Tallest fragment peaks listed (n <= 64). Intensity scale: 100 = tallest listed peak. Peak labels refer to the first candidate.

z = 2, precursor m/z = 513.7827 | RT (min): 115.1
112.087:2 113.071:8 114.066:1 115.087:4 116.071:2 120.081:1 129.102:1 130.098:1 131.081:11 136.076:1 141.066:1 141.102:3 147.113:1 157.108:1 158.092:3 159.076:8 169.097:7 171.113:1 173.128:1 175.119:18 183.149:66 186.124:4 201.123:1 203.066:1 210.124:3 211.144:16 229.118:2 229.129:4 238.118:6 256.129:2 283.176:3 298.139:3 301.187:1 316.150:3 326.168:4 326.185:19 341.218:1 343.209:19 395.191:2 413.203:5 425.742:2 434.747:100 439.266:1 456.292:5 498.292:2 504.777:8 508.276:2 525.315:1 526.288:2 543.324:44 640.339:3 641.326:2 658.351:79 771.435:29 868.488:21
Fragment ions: 175.119 [y1] | 343.209 [y3] | 456.292 [y4] | 543.324 [y5] | 658.351 [y6] | 771.435 [y7] | 868.488 [y8] | 434.747 [y8^2] | 159.076 [b2] | 256.129 [b3] | 157.108 [y1-H2O] | 158.092 [y1-NH3] | 229.129 [y2-NH3] | 326.185 [y3-NH3] | 439.266 [y4-NH3] | 525.315 [y5-H2O] | 640.339 [y6-H2O] | 641.326 [y6-NH3] | 425.742 [y8-H2O^2] | 141.066 [b2-H2O] | 238.118 [b3-H2O] | 131.081 [a2] | 504.777 [p-H2O^2] | 141.102 [int(PA-CO)] | 169.097 [int(PA)] | 173.128 [int(SL-CO)] | 183.149 [int(PI-CO)] | 201.123 [int(SL)] | 203.066 [int(DS)] | 211.144 [int(PI)] | 229.118 [int(ID)] | 298.139 [int(IDS-H2O)] | 316.150 [int(IDS)] | 413.203 [int(PIDS)] | 526.288 [int(PIDSL)] | 112.087 [imm. R-NH3]
Leading candidate: GTPIDSLPAR (almost certain)
Calculated monoisotopic mass: 1025.5506 Da | Precursor mass error: +0.3 ppm | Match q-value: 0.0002 | Order not fixed by the main ion series: G1-T2, P8-A9

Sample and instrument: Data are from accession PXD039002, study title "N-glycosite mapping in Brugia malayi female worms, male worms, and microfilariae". Species: Brugia malayi. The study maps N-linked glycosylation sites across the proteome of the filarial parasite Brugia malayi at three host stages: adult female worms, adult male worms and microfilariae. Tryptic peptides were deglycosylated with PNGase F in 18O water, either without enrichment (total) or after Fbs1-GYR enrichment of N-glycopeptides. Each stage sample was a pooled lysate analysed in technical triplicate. Sample details: material: whole worms; time: adult male; treatment: PNGase F deglycosylation in 18O water; extract: total tryptic peptides (no enrichment). enzyme=trypsin. Tandem mass spectra were obtained on Q Exactive.